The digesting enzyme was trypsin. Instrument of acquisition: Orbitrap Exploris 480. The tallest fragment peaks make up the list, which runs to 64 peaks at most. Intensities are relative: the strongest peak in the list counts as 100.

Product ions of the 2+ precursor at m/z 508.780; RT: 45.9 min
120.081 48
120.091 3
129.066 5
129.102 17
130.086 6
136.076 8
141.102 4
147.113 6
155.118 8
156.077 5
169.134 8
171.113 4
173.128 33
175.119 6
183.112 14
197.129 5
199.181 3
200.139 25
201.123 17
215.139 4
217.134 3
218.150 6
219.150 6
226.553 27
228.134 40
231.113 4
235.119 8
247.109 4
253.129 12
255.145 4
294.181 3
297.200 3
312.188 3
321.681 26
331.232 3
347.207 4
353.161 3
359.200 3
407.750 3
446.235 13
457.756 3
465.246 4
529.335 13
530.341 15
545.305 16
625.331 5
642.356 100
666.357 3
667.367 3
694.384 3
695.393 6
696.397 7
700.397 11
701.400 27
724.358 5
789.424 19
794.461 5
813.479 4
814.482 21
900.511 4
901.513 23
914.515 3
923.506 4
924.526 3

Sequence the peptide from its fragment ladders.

Charge 2+ and m/z 508.780 put the neutral mass of the precursor at 1015.545 Da.

The y series is read from the C-terminus and starts from water plus a proton (19.018):
y1 175.119: +156.101 = R
y3 359.200: +184.081 = perhaps P + S (order unknown)
y4 446.235: +87.035 = S
y5 545.305: +99.070 = V
y6 642.356: +97.051 = P
y7 789.424: +147.068 = F
The gap from the last y ion to the whole peptide (MH+) is 227.13, which corresponds to perhaps A + R, or L/I + N, or Q + V (order unknown)

b-ion series, N-terminus onward, starting at 1.007 (a proton):
b(n) 129.066: +128.059 = perhaps Q, or A + G (order unknown)
b(n) 228.134: +99.068 = V

Combined: <128.059>VFPVS<184.081>R. These steps give only the mass of each gap.

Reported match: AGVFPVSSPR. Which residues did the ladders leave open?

AG weighs 128.059, for the gap of 128.059.
SP weighs 184.085, for the gap of 184.081.
Total: 1015.545 Da calculated, 1015.545 Da from the precursor.

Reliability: confident, 99%
Ions assigned:
mz,ion
175.119,y1
359.200,y3
446.235,y4
545.305,y5
642.356,y6
321.681,y6++
789.424,y7
129.066,b2
228.134,b3
255.145,y2-NH3
625.331,y6-NH3
200.139,a3
169.134,internal PV-CO
197.129,internal PV
120.081,Imm-F